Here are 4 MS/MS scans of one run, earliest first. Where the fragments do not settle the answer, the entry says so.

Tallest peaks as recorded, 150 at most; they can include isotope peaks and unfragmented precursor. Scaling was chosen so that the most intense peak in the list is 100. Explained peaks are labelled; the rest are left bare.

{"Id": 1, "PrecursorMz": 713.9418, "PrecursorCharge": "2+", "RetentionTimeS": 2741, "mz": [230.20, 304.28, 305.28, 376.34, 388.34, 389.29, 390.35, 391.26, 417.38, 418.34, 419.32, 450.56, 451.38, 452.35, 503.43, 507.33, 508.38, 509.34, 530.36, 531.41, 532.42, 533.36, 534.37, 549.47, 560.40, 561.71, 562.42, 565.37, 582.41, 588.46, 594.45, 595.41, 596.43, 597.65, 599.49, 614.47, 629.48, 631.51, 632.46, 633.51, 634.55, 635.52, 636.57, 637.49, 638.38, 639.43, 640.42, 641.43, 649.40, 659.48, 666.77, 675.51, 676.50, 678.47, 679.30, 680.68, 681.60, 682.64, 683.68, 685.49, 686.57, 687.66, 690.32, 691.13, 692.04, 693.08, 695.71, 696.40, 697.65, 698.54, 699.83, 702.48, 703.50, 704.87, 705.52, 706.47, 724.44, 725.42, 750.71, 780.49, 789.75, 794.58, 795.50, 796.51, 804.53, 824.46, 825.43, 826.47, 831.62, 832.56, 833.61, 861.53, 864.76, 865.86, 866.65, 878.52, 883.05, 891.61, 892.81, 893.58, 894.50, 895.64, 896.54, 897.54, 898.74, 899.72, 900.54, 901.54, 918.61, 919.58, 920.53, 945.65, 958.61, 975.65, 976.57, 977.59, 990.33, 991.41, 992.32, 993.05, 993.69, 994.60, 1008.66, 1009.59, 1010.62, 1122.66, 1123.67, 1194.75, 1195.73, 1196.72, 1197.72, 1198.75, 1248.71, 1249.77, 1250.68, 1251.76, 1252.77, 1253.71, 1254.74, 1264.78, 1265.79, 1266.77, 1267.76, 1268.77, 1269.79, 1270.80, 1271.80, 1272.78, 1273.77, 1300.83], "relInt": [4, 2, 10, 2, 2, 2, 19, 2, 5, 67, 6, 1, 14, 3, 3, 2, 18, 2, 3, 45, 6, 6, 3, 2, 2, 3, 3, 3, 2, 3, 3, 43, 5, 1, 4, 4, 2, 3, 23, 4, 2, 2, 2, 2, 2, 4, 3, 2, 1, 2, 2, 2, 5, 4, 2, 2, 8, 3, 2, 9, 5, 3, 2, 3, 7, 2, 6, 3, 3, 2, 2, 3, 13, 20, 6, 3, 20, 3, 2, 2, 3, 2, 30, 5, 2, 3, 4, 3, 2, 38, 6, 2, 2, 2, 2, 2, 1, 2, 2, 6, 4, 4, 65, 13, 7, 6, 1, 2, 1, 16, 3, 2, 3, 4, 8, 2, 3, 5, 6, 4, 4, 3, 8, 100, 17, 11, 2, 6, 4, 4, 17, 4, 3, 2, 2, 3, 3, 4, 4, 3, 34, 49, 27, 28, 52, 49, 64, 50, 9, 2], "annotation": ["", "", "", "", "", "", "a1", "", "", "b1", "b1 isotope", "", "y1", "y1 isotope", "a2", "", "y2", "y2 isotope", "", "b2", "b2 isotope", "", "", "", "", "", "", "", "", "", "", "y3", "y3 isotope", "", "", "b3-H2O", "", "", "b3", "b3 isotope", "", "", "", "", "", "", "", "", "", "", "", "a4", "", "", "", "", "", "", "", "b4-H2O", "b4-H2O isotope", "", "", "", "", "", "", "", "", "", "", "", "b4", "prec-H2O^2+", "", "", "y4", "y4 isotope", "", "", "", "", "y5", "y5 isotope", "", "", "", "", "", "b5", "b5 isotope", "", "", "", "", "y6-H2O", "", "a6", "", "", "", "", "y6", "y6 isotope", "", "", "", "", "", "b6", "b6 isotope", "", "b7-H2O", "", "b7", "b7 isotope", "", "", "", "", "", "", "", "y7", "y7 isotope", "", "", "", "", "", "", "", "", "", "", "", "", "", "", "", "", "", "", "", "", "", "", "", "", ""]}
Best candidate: [TMTpro]-IITAESGK[TMTpro] - high, 99%
Elemental formula: C51[13C]14H113N11[15N]4O19 | Theoretical neutral mass: 1425.8688 Da | Matched intensity: 48% | Residues the ladder does not order: none

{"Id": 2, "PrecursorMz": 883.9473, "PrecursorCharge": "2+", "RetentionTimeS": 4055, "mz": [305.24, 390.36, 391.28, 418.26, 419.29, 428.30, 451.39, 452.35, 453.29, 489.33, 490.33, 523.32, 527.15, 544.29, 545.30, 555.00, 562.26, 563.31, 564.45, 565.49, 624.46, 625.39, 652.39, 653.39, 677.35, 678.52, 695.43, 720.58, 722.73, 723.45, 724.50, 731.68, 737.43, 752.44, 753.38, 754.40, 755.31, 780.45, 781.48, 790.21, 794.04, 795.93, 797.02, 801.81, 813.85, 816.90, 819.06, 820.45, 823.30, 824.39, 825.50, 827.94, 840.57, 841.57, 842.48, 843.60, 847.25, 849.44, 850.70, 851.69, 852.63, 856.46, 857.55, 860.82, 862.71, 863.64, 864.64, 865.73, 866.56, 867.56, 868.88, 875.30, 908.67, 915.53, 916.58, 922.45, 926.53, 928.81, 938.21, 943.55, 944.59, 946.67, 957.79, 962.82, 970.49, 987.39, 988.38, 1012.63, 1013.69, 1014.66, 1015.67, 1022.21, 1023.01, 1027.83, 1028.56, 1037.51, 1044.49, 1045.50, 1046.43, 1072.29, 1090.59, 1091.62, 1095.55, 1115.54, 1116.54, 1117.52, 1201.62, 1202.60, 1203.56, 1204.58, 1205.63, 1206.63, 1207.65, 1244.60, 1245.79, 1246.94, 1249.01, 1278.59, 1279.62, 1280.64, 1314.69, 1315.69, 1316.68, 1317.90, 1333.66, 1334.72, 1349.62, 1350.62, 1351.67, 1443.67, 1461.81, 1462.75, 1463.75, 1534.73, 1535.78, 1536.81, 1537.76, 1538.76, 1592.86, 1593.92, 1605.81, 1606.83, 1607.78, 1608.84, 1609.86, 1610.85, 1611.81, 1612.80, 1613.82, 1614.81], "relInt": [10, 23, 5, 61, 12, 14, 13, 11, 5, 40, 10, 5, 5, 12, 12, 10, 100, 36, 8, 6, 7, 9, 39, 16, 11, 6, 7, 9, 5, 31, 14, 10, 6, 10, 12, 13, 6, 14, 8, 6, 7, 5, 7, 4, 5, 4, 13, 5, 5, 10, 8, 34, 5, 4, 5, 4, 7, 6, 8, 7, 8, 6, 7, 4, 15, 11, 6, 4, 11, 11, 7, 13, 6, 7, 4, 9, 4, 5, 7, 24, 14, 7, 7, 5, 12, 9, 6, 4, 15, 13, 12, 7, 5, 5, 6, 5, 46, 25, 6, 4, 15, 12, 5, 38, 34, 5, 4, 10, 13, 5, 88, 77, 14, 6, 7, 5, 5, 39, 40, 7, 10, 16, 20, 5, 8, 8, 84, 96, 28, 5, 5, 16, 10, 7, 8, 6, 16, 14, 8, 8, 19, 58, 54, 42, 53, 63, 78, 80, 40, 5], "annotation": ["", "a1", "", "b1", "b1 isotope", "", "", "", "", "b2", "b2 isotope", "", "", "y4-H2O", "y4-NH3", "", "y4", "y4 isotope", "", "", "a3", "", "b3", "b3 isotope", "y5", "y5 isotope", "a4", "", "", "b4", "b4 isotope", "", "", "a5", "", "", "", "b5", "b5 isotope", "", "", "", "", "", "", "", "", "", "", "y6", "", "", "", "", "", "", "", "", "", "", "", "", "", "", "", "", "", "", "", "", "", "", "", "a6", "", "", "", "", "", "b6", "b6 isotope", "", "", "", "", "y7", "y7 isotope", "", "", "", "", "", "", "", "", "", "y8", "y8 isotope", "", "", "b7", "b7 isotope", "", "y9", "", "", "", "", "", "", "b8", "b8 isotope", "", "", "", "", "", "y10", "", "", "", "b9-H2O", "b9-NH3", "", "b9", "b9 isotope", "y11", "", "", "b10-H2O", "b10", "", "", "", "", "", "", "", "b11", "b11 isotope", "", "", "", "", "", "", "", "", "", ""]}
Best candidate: [TMTpro]-IAYAGYFDQQMR - high, 99%
Elemental formula: C74[13C]7H120N18[15N]2O22S | Theoretical neutral mass: 1765.8782 Da | Matched intensity: 42% | Peptide ends: one end was not made by the enzyme | Residues the ladder does not order: none

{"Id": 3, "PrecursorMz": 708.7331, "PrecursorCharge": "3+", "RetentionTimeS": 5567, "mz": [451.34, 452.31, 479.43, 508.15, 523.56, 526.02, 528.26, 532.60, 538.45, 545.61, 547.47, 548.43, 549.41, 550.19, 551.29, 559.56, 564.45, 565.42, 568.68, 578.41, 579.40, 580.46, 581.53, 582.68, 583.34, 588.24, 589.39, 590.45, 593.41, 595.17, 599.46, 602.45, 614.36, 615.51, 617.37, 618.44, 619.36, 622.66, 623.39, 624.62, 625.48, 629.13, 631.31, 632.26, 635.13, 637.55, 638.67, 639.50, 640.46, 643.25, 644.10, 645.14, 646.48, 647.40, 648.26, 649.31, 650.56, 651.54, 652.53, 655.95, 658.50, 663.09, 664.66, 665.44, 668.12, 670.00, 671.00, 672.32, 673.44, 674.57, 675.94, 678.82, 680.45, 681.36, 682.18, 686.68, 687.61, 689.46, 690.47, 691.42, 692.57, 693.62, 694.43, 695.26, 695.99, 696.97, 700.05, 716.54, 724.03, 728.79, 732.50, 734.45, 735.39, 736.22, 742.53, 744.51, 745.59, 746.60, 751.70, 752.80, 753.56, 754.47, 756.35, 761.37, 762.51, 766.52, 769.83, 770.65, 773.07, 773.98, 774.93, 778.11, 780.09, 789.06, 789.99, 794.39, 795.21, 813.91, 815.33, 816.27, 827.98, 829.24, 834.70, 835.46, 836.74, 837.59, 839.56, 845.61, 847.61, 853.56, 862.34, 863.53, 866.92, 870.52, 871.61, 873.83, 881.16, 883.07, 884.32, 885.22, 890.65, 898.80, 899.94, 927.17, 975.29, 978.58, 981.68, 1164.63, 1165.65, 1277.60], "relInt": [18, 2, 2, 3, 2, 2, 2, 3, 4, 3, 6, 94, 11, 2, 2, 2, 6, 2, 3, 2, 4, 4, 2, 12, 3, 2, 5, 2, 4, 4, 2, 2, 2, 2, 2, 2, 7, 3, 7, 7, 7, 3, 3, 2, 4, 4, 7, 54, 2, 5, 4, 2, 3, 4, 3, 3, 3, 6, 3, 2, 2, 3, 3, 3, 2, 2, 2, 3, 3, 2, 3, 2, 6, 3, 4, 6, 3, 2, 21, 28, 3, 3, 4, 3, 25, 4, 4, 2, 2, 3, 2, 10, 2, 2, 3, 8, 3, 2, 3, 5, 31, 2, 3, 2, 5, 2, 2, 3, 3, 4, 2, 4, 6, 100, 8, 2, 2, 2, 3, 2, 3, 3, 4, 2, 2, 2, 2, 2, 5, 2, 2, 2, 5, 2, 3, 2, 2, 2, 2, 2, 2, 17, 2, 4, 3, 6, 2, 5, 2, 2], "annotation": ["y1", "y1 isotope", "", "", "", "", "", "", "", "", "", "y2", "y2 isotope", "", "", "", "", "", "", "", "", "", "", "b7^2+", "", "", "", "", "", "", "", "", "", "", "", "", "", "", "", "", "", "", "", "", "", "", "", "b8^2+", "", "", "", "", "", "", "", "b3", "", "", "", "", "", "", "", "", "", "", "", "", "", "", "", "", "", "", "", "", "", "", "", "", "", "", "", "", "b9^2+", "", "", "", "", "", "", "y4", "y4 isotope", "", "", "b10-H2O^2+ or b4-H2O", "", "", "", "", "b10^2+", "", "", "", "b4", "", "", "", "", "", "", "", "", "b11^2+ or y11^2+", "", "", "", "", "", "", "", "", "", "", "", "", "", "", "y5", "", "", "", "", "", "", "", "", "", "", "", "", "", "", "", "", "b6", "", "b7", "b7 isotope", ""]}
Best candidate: [TMTpro]-N[Deamidated]QTLTDWLLDAPK[TMTpro] - medium, 65%; [TMTpro]-NQ[Deamidated]TLTDWLLDAPK[TMTpro] - very low, 20%
Too few site-determining ions to place the modification firmly.

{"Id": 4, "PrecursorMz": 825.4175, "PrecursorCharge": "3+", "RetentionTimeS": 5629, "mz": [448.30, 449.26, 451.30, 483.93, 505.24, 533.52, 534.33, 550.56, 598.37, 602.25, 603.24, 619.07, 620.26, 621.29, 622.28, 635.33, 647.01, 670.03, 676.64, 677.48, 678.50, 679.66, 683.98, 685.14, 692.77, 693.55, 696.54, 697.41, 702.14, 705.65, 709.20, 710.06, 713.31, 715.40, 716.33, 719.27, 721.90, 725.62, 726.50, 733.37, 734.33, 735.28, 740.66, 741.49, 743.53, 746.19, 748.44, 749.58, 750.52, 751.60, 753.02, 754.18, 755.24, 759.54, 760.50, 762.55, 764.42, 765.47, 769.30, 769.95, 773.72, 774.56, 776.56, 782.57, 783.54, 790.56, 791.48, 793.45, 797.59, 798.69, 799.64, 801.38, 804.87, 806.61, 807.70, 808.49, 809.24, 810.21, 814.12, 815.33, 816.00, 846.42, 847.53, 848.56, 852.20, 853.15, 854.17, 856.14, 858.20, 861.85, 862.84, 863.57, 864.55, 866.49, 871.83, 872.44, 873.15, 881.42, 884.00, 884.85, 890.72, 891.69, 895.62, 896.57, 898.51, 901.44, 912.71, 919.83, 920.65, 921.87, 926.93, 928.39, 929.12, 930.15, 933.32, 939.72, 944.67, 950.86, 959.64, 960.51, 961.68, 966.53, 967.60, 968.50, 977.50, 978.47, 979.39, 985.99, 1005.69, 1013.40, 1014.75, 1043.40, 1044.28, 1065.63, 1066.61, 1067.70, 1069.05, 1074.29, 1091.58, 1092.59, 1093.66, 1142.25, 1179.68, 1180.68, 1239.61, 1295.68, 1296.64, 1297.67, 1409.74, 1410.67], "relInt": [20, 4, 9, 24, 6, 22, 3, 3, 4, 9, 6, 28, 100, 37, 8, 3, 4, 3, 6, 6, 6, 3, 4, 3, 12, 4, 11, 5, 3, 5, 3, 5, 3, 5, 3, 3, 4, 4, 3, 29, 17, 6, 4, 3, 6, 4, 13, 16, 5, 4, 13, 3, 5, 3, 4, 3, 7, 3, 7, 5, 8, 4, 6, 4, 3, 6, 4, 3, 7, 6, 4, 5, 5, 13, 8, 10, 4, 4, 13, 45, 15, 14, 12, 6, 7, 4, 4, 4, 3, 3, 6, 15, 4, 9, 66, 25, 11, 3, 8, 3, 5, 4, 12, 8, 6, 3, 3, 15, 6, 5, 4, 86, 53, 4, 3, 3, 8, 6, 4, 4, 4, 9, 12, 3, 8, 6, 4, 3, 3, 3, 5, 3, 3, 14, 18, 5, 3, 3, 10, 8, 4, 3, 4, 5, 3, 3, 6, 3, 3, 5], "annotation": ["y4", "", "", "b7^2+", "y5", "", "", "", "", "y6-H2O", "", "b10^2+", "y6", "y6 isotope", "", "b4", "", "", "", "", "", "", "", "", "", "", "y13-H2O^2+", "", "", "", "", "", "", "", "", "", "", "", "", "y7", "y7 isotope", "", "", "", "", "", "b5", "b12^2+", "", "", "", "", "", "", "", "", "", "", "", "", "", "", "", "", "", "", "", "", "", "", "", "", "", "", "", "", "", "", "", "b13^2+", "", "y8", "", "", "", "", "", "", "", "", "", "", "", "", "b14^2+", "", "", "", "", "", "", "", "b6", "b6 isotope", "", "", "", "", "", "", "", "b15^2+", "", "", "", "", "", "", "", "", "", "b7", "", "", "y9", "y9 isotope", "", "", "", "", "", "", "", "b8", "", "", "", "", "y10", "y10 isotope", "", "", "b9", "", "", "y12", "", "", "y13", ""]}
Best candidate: [TMTpro]-GDSALFAVNGFNMLIN[Deamidated]GGSER - high, 98%
Elemental formula: C101[13C]7H169N27[15N]2O35S | Theoretical neutral mass: 2473.2232 Da | Matched intensity: 45% | Residues the ladder does not order: G1-A4, G18-R21

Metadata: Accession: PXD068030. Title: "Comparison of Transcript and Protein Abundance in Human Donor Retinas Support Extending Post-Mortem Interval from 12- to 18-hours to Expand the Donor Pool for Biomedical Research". Taxon: Homo sapiens. Recorded for this sample: material: retina (macular punch inferior to fovea); mixed in multiplex: post-mortem interval 12 h and 18 h, 7 donors; fraction: high pH fraction 29% acetonitrile. The protein sample was treated with trypsin for digestion. The measurements used Orbitrap Eclipse as the mass spectrometer and CID for fragmentation. Fragment m/z values are accurate only to about 0.5.